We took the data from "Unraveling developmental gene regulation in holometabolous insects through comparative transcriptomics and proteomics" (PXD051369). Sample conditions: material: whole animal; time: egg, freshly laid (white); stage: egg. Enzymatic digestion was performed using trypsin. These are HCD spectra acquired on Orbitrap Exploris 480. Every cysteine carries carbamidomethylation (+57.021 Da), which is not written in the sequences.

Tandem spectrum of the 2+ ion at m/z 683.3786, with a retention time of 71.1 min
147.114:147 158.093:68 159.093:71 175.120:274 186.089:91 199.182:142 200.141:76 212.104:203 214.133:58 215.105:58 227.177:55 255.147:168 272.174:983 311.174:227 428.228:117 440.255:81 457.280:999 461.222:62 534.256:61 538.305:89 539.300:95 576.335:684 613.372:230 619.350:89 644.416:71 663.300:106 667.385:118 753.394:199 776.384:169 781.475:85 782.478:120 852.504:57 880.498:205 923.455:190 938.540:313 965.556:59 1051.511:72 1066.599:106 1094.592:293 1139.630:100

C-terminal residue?
Arginine, i.e. R.

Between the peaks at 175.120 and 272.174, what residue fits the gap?
The step is 97.054; proline (P) has residue mass 97.053 and matches it.

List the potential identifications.
VN[Deamidated]GRPLDLVEPR
ID confidence: firm

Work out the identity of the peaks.
272.174 = y2; 576.335 = y10^2; 938.540 = y8; 1094.592 = b10; 175.120 = y1; 613.372 = y5; 311.174 = b6-17^2; 753.394 = b7; 255.147 = y2-17; 428.228 = b4; 1066.599 = a10; 158.093 = y1-17; 965.556 = b9; 215.105 = b2; 214.133 = GR internal

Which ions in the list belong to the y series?
y1, y2, y5, y8 and y10.

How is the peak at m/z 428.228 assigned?
Peak at m/z 428.228, assigned b4: the first 4 residues (VNGR), charge 1+.

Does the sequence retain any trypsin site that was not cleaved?
None.